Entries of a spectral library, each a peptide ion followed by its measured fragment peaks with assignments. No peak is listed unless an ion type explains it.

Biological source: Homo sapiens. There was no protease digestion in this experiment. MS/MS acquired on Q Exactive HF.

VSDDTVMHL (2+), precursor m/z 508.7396
72.0813 100 imm V
74.0605 3 imm T
86.0968 22 imm L/I
88.0398 2 imm D
104.0532 3 imm M
110.0715 23 imm H
114.0911 1 y1-H2O
132.1016 2 y1
159.1126 17 a2
169.0980 1 b2-H2O
173.1286 2 internal TV-CO
175.0715 1 internal SD-CO
183.1127 1 internal TV-H2O
187.1077 7 b2
201.1231 2 internal TV
203.0667 3 internal SD
217.0812 1 internal DT
241.1115 2 internal MH-CO
251.1494 3 y2-H2O
269.1071 9 internal MH
269.1602 23 y2
298.1400 2 internal DTV-H2O
314.0976 2 internal DDT-H2O
316.1497 1 internal DTV
318.0913 2 internal SDD
332.1077 2 internal DDT
400.2003 9 y3
419.1407 2 internal SDDT
431.1747 2 internal DDTV
499.2674 2 y4
500.1979 4 b5-H2O
518.2070 2 b5
600.3149 2 y5
715.3437 1 y6
830.3655 3 y7
917.4001 6 y8
How sure: very high, 99%